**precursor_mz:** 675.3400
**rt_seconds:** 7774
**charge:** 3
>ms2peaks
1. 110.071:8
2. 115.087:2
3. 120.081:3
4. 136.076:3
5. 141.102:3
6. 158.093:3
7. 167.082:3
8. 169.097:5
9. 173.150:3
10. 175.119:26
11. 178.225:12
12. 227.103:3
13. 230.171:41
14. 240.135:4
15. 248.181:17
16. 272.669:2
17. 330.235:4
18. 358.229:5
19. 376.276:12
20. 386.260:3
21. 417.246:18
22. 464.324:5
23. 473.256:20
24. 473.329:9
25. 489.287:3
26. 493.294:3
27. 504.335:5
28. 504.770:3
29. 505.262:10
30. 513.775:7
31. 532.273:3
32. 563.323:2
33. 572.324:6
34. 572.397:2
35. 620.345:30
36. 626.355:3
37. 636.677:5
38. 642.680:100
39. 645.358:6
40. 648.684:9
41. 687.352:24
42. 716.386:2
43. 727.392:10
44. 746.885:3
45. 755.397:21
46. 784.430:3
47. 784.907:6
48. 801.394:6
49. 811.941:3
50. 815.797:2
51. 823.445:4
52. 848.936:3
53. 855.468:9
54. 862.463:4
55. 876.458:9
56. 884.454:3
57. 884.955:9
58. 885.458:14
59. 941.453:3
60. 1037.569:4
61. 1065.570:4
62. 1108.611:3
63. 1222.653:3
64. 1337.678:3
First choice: [+229.1629]-QDVDNAS[+79.9663]LARLDLER [confident, 99%]
Mods: a TMT 6/10/11-plex tag on the N-terminus and phosphorylation on S7
Calculated monoisotopic mass: 2022.9938 Da
Explained intensity: 63%
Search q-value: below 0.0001
From protein: Vimentin (Vim, P20152)
Protein positions: 208-222
Species: Mus musculus
Precursor neutral mass: 2022.998 Da
Order not fixed by the main ion series: A6-S7, L8-R10, L13-E14
Peak assignments: {"175.119": "y1", "417.246": "y3", "532.273": "y4", "645.358": "y5", "493.294": "y8(2+)", "358.229": "b1", "473.256": "b2", "572.324": "b3", "687.352": "b4", "801.394": "b5", "158.093": "y1-NH3", "784.430": "y6-NH3", "855.468": "y7-NH3", "563.323": "y10-H3PO4(2+)", "620.345": "y11-H3PO4(2+)", "727.392": "y13-H3PO4(2+)", "784.907": "y14-H3PO4(2+)", "941.453": "b7-H3PO4", "755.397": "b12-H3PO4(2+)", "811.941": "b13-H3PO4(2+)", "876.458": "b14-H3PO4(2+)", "330.235": "a1", "642.680": "p-H3PO4(3+)", "230.171": "intact tag"}

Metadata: The biological material was derived from Mus musculus. Enzyme: trypsin. MS instrument: Orbitrap Fusion Lumos | fragmentation: HCD.